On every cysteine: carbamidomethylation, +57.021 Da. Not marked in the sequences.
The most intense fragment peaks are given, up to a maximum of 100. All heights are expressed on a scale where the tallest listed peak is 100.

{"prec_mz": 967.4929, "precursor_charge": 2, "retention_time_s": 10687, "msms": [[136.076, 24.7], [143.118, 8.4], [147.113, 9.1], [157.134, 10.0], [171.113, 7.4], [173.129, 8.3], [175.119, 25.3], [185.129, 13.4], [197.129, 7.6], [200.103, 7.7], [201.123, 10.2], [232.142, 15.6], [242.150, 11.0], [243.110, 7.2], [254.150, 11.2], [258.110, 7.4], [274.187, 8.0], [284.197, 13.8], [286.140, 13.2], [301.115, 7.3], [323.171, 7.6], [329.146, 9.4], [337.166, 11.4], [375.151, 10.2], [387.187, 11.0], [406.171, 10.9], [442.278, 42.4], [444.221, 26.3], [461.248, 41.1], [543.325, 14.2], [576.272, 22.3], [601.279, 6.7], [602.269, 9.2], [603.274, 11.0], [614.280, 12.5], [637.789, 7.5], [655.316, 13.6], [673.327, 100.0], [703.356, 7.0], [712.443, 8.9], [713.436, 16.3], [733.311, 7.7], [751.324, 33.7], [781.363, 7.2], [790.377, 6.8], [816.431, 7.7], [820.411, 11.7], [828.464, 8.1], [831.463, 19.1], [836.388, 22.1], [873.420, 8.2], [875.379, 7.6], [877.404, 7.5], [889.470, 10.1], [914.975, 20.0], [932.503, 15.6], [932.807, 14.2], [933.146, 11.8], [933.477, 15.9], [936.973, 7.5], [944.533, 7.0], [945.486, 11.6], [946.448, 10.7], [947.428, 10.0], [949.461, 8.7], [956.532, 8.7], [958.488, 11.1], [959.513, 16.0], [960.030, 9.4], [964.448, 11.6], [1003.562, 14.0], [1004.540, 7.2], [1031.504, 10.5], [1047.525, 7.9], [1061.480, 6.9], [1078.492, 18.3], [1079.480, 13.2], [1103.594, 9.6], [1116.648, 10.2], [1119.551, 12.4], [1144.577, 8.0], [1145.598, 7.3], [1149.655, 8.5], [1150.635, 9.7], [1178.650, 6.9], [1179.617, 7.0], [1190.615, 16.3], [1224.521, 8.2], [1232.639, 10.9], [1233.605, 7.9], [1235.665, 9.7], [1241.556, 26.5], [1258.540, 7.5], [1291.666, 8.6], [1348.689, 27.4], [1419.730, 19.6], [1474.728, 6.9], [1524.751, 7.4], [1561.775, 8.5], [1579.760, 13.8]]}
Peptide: LGLACAGTSFQDGLTPLGR
Reliability: 0.99
Other possibilities: none found
Mods: only the fixed ones; Monoisotopic mass: 1932.9727 Da; Precursor error: -0.8 ppm; Bonds covered: 15 of 18; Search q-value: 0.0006
Marked peaks: 442.278 (y4), 1348.689 (y13), 175.119 (y1), 1419.730 (y14), 713.436 (y7), 1190.615 (y11), 232.142 (y2), 543.325 (y5), 284.197 (b3), 1579.760 (y15), 286.140 (int. DGL), 958.488 (precursor-H2O^2+), 387.187 (int. DGLT), 242.150 (int. GLA), 1103.594 (y10), 956.532 (y9), 1291.666 (y12), 143.118 (a2), 828.464 (y8), 171.113 (b2), 301.115 (int. QDG), 781.363 (y15-H2O^2+), 1474.728 (b15-H2O), 790.377 (y15^2+)

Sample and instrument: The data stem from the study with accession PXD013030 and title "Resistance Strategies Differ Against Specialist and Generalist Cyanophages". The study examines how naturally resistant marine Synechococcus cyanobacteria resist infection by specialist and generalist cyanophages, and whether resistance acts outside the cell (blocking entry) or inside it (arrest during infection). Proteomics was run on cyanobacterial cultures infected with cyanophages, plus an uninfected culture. Sample conditions: organism: Synechococcus; treatment: cyanophage infection. Protease used: trypsin. Spectra from Q Exactive, fragmentation method HCD.